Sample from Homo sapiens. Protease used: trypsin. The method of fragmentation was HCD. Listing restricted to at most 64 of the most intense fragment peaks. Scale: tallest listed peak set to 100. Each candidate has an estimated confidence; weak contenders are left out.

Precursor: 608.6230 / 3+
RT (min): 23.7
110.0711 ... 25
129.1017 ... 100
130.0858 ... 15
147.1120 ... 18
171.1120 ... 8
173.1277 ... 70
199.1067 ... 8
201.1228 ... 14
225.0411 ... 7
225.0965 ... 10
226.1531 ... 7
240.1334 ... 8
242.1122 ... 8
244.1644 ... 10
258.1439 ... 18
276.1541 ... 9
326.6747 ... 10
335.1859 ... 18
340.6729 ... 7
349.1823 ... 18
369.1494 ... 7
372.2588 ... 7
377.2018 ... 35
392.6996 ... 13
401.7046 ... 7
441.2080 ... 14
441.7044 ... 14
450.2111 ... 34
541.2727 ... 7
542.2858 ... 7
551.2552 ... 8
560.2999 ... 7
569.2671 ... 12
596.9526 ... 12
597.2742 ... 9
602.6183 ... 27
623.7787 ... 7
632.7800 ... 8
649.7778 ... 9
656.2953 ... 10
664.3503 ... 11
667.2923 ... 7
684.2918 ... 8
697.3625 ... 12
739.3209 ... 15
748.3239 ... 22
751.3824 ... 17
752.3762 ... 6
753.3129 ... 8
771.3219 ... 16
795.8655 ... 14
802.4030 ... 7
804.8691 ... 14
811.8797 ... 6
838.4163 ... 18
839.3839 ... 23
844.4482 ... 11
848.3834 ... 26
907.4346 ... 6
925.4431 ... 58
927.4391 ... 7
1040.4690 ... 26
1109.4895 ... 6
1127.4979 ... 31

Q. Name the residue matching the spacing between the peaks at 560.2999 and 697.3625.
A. Gap 137.0626: histidine (H), residue mass 137.0589.

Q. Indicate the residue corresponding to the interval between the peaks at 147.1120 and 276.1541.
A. For a gap of 129.0421, the match is glutamate (E), with residue mass 129.0426.

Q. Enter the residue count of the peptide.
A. Residue count: 18.

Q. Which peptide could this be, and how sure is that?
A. KSLGSSHSN[Deamidated]SSSSSLTEK (99%)

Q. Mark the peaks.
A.
- 110.0711: imm. H
- 129.1017: y1-H2O
- 130.0858: y1-NH3
- 147.1120: y1
- 171.1120: int. LG
- 173.1277: int. SL-CO
- 199.1067: b2-NH3
- 201.1228: int. SL
- 225.0965: int. SH
- 258.1439: y2-H2O
- 276.1541: y2
- 340.6729: b7-NH3²⁺
- 349.1823: b7²⁺
- 369.1494: int. GSSH
- 377.2018: y3
- 392.6996: b8²⁺
- 441.2080: b9-H2O²⁺
- 441.7044: b9-NH3²⁺
- 450.2111: b9²⁺
- 542.2858: b6-H2O
- 560.2999: b6
- 602.6183: precursor-H2O³⁺
- 623.7787: y12-H2O²⁺
- 632.7800: y12²⁺
- 664.3503: y6
- 667.2923: y13-H2O²⁺
- 697.3625: b7
- 739.3209: y15-H2O²⁺
- 748.3239: y15²⁺
- 751.3824: y7
- 795.8655: y16-H2O²⁺
- 804.8691: y16²⁺
- 838.4163: y8
- 839.3839: b17²⁺
- 848.3834: y17²⁺
- 907.4346: y9-H2O
- 925.4431: y9
- 1040.4690: y10
- 1109.4895: y11-H2O
- 1127.4979: y11